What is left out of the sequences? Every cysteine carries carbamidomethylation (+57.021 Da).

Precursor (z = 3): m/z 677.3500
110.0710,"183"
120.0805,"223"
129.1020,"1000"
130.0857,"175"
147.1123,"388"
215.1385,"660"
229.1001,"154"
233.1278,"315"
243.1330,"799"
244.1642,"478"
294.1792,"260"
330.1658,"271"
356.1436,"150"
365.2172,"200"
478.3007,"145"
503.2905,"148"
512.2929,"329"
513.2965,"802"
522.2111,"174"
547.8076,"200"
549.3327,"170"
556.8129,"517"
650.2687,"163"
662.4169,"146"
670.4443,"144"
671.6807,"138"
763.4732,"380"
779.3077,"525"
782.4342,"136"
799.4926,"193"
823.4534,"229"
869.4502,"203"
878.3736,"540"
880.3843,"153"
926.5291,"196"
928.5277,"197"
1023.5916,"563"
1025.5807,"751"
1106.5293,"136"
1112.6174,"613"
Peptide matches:
  [Carbamyl]-MDMVRIESPEEISLLPK 90%
PTMs: carbamylation on the N-terminus; Explained intensity: 46%; Bonds covered: 7 of 16; Order taken from the database: M1-E7, I12-L15
Peaks accounted for:
129.1020,y1-H2O
513.2965,y9++
1025.5807,y9
1112.6174,y10
556.8129,y10++
244.1642,y2
147.1123,y1
330.1658,int. IES
547.8076,y10-H2O++
928.5277,y8
799.4926,y7
130.0857,y1-NH3
356.1436,int. PEE
670.4443,y6
671.6807,p-NH3+++

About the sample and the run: Organism of origin: Homo sapiens. Precursors were fragmented using HCD.